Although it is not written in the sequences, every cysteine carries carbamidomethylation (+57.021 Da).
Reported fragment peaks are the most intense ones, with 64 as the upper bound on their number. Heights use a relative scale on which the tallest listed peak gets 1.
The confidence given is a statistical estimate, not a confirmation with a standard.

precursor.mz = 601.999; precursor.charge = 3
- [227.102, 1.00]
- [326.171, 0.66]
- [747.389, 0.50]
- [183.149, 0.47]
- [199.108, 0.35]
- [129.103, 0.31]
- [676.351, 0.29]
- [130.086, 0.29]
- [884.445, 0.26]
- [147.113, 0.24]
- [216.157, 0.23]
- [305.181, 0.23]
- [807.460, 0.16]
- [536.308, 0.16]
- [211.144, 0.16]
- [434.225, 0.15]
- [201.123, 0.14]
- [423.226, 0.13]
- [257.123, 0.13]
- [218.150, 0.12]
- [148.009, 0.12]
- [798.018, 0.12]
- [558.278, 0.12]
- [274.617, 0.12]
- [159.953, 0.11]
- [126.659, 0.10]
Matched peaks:
mz,ion
147.113,y1 +K
218.150,y2 +A
305.181,y3 +S
434.225,y4 +E
676.351,y6 +IE
747.389,y7 +A
884.445,y8 +H
211.144,b2 +IP
536.308,b5 +PEV
807.460,b8 +LAS
129.103,y1-H2O
130.086,y1-NH3
201.123,y2-NH3
183.149,a2
199.108,int. PE-CO
227.102,int. PE
326.171,int. PEV
423.226,int. PPEV
Putative IDs:
  IPPEVLASLHAIEESAK | very high, 99%
Modified residues: none; Molecular formula: C81H134N20O26; Monoisotopic mass: 1802.9778 Da; Explained intensity: 84%; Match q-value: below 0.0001; Source protein: Lon protease (lon, B4EU55); Location: 148-164; Measured neutral mass: 1802.975 Da

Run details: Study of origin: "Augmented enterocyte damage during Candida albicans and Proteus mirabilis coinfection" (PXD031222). Species listed for the study: Candida albicans and Proteus mirabilis HI4320. The study asks why coinfection of enterocytes with Candida albicans and Proteus mirabilis causes more host cell damage than either microbe alone. For proteomics, P. mirabilis was grown in plain cell culture medium (KBM) or in Candida-conditioned KBM (CCM) for 5 h. Bacterial pellets (proteome) and supernatants (secretome) were analysed to compare hemolysin HpmA abundance. Proteins were proteolysed with trypsin. Mass spectrometer used: Q Exactive HF.